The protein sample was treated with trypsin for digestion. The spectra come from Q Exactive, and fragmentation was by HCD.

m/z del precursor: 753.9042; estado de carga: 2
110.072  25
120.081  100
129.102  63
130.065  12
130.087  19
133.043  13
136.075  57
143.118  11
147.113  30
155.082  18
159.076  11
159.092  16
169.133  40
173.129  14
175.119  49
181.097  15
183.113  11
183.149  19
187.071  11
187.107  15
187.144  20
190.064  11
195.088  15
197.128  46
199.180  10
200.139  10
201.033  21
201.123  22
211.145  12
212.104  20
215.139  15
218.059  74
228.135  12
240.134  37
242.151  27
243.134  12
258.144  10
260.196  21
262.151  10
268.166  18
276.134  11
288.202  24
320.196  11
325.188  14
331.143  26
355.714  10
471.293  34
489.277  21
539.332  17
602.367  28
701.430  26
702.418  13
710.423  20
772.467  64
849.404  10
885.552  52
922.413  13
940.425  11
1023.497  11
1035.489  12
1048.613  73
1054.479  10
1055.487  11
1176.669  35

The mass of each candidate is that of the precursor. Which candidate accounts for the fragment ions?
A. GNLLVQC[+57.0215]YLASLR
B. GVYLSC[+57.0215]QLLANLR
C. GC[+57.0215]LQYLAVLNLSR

Option C. A count of matched b and y ions gives 2 for A, 2 for B and 11 for C.

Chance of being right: 90%
Peak annotations:
ion	m/z
y1	175.12
y2	262.15
y4	489.28
y5	602.37
y6	701.43
y7	772.47
y8	885.55
y9	1048.61
y10	1176.67
b2	218.06
b3	331.14
a2	190.06
imm(C(cam))	133.04
imm(Y)	136.08